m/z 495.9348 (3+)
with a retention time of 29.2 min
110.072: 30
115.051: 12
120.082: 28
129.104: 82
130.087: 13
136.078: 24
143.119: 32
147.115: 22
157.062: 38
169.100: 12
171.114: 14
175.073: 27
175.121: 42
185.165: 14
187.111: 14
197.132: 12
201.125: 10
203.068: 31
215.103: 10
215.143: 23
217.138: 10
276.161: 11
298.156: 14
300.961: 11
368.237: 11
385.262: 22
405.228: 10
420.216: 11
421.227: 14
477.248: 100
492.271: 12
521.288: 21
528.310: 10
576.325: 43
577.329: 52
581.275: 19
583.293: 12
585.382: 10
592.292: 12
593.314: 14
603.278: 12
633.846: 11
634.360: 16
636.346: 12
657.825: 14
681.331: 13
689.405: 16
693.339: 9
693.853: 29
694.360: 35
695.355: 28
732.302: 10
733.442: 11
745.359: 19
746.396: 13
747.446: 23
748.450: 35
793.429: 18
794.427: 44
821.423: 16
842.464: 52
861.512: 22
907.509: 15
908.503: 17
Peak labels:
y1	175.121
y3	385.262
y5	585.382
y6	748.450
y7	861.512
y9 2+	528.310
y11 2+	636.346
y12 2+	693.853
b2	215.103
y3-NH3	368.237
a2	187.111
immonium H	110.072
immonium Y	136.078
y12 2+ isotope	694.360
Call: VDSEGHLYTVPIR (0.99)
Modified residues: none | Calculated mass: 1484.7623 Da | Explained intensity: 22% | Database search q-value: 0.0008 | Residues whose order the peaks leave open: S3-E4, G5-H6, T9-V10, P11-I12

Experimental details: Organism(s): Homo sapiens. Experimental condition: strain: HK-2; material: cells. Protease used: trypsin. Spectra from Q Exactive, fragmentation method HCD.